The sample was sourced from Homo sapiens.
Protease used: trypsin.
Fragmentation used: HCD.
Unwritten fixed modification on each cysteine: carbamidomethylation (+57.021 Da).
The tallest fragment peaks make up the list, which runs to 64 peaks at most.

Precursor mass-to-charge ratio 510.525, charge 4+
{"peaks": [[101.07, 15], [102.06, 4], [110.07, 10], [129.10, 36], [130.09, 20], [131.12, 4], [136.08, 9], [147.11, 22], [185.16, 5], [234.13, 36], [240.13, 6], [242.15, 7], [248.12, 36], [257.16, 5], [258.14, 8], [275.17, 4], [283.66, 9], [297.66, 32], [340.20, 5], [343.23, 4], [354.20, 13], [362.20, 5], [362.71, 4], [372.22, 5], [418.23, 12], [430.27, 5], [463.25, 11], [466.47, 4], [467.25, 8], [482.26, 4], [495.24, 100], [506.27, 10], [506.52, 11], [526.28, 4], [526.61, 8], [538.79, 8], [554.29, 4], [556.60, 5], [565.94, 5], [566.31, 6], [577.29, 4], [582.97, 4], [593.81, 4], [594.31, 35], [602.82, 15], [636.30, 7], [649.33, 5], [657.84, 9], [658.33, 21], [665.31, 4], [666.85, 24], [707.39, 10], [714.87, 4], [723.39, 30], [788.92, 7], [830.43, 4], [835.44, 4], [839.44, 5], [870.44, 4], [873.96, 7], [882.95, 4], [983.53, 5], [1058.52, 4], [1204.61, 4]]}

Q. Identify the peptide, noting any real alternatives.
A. NRSHVLQQTQRLDTSQK [confident]

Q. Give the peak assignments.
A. 101.07 is Imm-Q; 110.07 is Imm-H; 129.10 is y1-18; 130.09 is y1-17; 147.11 is y1; 242.15 is internal LQ; 248.12 is b4^2; 257.16 is y2-18; 258.14 is y2-17; 275.17 is y2; 297.66 is b5^2; 354.20 is b6^2; 362.20 is y3; 418.23 is b7^2; 463.25 is y4; 467.25 is a4; 482.26 is b8^2; 495.24 is b4; 506.27 is prec-17^4; 506.52 is prec-17^4 isotope; 526.28 is b13^3; 526.61 is b13^3 isotope; 538.79 is y9^2; 566.31 is a5; 593.81 is y10-18^2; 594.31 is b5; 602.82 is y10^2; 657.84 is y11-18^2; 658.33 is y11-17^2; 666.85 is y11^2; 707.39 is b6; 714.87 is y12-17^2; 723.39 is y12^2; 788.92 is b13^2; 830.43 is y7-17; 839.44 is b14^2; 873.96 is b15-18^2; 882.95 is b15^2

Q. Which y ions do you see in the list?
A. y1, y2, y3, y4, y9, y10, y11 and y12.

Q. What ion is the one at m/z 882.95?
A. m/z 882.95 is assigned as b15^2, that is, the first 15 residues (NRSHVLQQTQRLDTS), charge 2+.

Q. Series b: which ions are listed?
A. b4, b5, b6, b7, b8, b13, b14 and b15.

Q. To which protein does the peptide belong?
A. Hamartin (TSC1, Q92574), residues 891 to 907.